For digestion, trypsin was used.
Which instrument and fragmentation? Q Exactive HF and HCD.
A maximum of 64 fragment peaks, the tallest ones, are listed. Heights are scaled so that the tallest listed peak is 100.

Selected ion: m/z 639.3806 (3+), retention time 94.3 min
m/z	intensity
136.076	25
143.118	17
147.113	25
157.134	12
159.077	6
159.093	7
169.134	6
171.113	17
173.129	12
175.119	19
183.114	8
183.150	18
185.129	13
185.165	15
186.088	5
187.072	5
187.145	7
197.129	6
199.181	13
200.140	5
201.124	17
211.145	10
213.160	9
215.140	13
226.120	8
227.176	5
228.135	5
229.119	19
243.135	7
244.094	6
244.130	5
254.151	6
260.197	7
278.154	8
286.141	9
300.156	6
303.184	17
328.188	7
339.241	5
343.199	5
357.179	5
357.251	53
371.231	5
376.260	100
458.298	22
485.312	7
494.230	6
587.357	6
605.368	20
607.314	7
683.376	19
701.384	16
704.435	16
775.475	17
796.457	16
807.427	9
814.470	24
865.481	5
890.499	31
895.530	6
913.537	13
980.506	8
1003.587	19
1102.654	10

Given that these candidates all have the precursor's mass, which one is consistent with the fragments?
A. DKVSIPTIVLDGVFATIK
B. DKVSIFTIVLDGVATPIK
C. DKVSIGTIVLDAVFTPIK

DKVSIGTIVLDAVFTPIK, option C. Matched fragment ions of the b and y series: 4 for A, 8 for B and 16 for C.

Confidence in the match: 0.99
What each peak is: {"143.118": "internal-IG-CO", "147.113": "y1+", "159.077": "internal-GT", "171.113": "internal-IG", "173.129": "internal-SI-CO", "183.114": "internal-SI-H2O", "183.150": "internal-PI-CO", "185.165": "internal-IV-CO", "187.072": "internal-DA", "187.145": "internal-TI-CO", "197.129": "internal-TI-H2O", "201.124": "internal-SI", "211.145": "internal-PI", "213.160": "internal-IV", "215.140": "internal-TI", "226.120": "b2-H2O+", "229.119": "internal-LD", "244.130": "b2+", "260.197": "y2+", "286.141": "internal-DAV", "300.156": "internal-LDA", "303.184": "y5++", "328.188": "internal-VLD", "339.241": "y3-H2O+", "343.199": "b3+", "357.251": "y3+", "371.231": "internal-GTIV", "458.298": "y4+", "587.357": "y5-H2O+", "605.368": "y5+", "683.376": "b7-H2O+", "701.384": "b7+", "704.435": "y6+", "775.475": "y7+", "796.457": "b8-H2O+", "814.470": "b8+", "890.499": "y8+", "895.530": "b9-H2O+", "913.537": "b9+", "1003.587": "y9+", "1102.654": "y10+"}